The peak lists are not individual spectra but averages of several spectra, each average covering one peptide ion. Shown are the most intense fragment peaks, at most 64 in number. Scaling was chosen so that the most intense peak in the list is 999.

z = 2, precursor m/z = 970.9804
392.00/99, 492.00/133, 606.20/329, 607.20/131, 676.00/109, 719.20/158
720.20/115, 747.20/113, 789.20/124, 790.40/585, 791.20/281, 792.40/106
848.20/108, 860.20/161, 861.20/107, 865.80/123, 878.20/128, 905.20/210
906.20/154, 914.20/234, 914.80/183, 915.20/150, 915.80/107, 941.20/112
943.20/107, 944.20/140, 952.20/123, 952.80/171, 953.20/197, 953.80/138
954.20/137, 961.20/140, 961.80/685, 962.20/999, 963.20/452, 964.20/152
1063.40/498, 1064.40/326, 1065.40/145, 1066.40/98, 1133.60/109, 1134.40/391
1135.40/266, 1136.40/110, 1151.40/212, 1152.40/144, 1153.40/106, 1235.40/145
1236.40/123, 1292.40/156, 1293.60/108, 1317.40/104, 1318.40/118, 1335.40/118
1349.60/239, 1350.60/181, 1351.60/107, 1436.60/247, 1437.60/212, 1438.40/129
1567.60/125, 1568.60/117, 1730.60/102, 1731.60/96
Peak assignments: 492.00 = y4 | 606.20 = y5 | 607.20 = y5 13C | 719.20 = y6 | 789.20 = b8-H2O | 790.40 = y7 | 860.20 = b9-H2O | 861.20 = b9-H2O 13C | 865.80 = y17^2+ | 878.20 = b9 | 905.20 = y8 | 906.20 = y8 13C | 914.20 = y18^2+ | 961.80 = parent-H2O^2+ | 1063.40 = y10 | 1064.40 = y10 13C | 1134.40 = y11 | 1135.40 = y11 13C | 1151.40 = b12 | 1152.40 = b12 13C | 1235.40 = y12 | 1236.40 = y12 13C | 1292.40 = y13 | 1293.60 = y13 13C | 1317.40 = b14-H2O | 1335.40 = b14 | 1349.60 = y14 | 1350.60 = y14 13C | 1436.60 = y15 | 1437.60 = y15 13C | 1567.60 = y16 | 1568.60 = y16 13C | 1730.60 = y17 | 1731.60 = y17 13C
Peptide: IPYMSGGTATGDAINFAVR, probability 0.99
Modified residues: none
Calculated monoisotopic mass: 1939.9462 Da

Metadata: Organism: Danio rerio. Fragmentation was carried out by CID. Fragment m/z values are accurate only to about 0.5.